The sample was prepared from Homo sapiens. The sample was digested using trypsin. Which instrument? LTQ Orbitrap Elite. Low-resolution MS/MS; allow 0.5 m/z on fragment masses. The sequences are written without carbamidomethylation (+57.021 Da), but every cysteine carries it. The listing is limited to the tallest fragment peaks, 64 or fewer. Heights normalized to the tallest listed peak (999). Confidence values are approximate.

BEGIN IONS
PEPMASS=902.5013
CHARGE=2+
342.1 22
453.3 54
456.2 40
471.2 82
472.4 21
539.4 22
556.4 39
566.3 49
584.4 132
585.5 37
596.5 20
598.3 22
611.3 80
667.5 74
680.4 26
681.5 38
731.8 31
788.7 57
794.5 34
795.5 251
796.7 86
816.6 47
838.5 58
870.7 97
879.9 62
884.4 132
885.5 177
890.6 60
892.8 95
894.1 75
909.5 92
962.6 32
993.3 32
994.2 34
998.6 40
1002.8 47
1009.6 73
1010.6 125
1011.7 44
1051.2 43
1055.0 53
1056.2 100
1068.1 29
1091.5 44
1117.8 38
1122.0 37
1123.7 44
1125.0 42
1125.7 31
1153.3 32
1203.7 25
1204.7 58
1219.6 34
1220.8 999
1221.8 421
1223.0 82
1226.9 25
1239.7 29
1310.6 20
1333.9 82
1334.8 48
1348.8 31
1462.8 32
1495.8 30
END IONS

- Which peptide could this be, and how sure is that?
  EVIELPLTNPELFQR[+6.0201] (confidence 99%)

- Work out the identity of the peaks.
  342.1 = b3, 453.3 = b4-H2O, 456.2 = y3, 471.2 = b4, 556.4 = a5, 566.3 = b5-H2O, 584.4 = b5, 585.5 = b5 isotope, 667.5 = y11 2+, 680.4 = y5-H2O, 788.7 = y13 2+, 794.5 = b7, 795.5 = y6, 796.7 = y6 isotope, 909.5 = y7, 1009.6 = b9, 1010.6 = y8, 1011.7 = y8 isotope, 1123.7 = y9, 1203.7 = y10-NH3, 1220.8 = y10, 1221.8 = y10 isotope, 1333.9 = y11, 1334.8 = y11 isotope, 1348.8 = b12, 1462.8 = y12, 1495.8 = b13

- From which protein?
  26S proteasome regulatory subunit 10B (PSMC6, P62333), residues 147 to 161.

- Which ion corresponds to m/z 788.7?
  The identity of the m/z 788.7 peak is y13 2+: the last 13 residues (IELPLTNPELFQR), charge 2+.

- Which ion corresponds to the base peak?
  m/z 1220.8 is due to y10, that is, the last 10 residues (PLTNPELFQR), charge 1+.